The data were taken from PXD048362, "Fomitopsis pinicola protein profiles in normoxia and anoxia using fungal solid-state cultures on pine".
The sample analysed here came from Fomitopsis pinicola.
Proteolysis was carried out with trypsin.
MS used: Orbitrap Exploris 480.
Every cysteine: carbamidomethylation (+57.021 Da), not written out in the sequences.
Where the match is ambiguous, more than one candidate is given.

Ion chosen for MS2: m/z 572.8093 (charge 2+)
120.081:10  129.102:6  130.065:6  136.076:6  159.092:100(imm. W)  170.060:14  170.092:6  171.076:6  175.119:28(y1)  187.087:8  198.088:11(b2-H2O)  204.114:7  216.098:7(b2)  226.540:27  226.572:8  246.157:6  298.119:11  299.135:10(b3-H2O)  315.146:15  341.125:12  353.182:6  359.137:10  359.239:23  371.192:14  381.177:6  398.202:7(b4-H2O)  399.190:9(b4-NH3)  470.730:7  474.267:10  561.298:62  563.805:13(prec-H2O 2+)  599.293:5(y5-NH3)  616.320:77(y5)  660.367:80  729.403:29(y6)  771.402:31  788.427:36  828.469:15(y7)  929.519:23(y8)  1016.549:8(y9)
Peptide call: QSTVLPSAWR
ID confidence: 0.99
Modifications: none | Formula: C51H81N15O15 | Calculated monoisotopic mass: 1143.6037 Da | Explained intensity: 44% | Bond coverage: 6 of 9 | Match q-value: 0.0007 | Protein: Lysophospholipase (FOMPIDRAFT_1017327, S8FBN5) | Residues: 70-79 | Observed mass: 1143.604 Da
Probably co-isolated: GDWQVSDIAR, charge 2, m/z 573.78; its peaks: y2 246.16, b3 359.14, y3 359.24, y4 474.27, y5 561.30, y6 660.37, y7 788.43